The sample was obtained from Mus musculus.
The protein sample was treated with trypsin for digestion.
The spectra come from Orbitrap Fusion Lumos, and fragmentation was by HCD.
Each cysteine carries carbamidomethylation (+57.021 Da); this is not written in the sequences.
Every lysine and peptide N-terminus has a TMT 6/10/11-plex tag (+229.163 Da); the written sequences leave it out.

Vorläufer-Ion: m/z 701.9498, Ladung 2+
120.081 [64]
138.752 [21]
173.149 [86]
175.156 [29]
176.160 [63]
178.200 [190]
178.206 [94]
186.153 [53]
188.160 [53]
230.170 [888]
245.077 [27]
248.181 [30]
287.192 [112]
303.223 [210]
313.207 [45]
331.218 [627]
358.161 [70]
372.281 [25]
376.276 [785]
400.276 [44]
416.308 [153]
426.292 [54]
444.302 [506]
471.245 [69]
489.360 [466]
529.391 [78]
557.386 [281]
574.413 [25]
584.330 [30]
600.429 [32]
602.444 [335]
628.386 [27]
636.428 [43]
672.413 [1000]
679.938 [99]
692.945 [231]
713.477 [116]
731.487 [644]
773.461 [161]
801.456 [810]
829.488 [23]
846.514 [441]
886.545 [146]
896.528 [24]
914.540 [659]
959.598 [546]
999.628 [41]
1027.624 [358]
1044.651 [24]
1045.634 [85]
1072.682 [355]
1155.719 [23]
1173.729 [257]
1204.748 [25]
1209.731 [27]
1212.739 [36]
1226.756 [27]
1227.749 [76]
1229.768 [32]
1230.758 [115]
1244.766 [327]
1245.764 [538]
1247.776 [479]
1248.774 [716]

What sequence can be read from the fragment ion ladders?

Precursor m/z 701.9498 at 2+ works out to 1401.885 Da neutral mass.

y ladder (C-terminus first), start = water + proton (19.018):
y1 376.276: +357.258 = K(+229.16)
y2 489.360: +113.084 = L/I
y3 602.444: +113.084 = L/I
y4 731.487: +129.043 = E
y5 846.514: +115.027 = D
y6 959.598: +113.084 = L/I
y7 1072.682: +113.084 = L/I
The whole peptide (MH+) lies 330.21 above the last y ion, matching T with the terminal +229.16

From a start of one proton (1.007), the b ions read from the N-terminal end:
b1 331.218: +330.211 = T with the terminal +229.16
b2 444.302: +113.084 = L/I
b3 557.386: +113.084 = L/I
b4 672.413: +115.027 = D
b5 801.456: +129.043 = E
b6 914.540: +113.084 = L/I
b7 1027.624: +113.084 = L/I
Step from the last b ion to MH+ less water: 357.26 = K(+229.16)

Record: peptide TILDELLK, matched; mass 1401.885 Da, calculated. Caveat: nothing in these steps tells L from I.

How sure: 99%
Peaks accounted for: cleaved tag (230.170), int DE (245.077), a1 (303.223), b1 (331.218), int LDE (358.161), y1 (376.276), a2 (416.308), b2-18 (426.292), b2 (444.302), int ILDE (471.245), y2 (489.360), a3 (529.391), b3 (557.386), y3 (602.444), b4 (672.413), parent-18^2 (692.945), y4-18 (713.477), y4 (731.487), a5 (773.461), b5 (801.456), y5-17 (829.488), y5 (846.514), a6 (886.545), b6-18 (896.528), b6 (914.540), y6 (959.598), a7 (999.628), b7 (1027.624), y7 (1072.682)